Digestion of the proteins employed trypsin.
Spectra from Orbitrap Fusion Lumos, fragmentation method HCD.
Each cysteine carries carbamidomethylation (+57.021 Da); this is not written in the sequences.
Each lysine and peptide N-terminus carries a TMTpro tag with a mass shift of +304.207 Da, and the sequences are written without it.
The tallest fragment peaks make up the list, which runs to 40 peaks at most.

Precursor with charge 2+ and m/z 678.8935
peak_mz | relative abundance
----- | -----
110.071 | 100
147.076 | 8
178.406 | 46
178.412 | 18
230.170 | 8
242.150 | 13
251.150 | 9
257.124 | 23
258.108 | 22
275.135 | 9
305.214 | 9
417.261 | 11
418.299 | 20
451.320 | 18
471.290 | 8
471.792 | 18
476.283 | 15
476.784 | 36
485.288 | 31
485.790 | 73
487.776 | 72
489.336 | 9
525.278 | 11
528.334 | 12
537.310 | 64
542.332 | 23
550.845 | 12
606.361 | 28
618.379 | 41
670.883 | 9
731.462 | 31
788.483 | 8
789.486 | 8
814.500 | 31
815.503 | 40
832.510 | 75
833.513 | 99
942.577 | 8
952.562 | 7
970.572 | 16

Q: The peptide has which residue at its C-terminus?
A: Glutamine (Q).

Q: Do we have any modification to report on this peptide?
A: No.

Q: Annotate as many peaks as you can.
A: {"147.08": "y1", "275.14": "y2", "525.28": "y4", "418.30": "b1", "489.34": "b2", "618.38": "b3", "731.46": "b4", "832.51": "b5", "485.29": "b6(2+)", "257.12": "y2-H2O", "258.11": "y2-NH3", "814.50": "b5-H2O", "476.28": "b6-H2O(2+)", "110.07": "immonium H", "305.21": "whole tag"}

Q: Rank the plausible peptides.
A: IAEITHLQQ, probability 0.99

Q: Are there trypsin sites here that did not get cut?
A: It has none.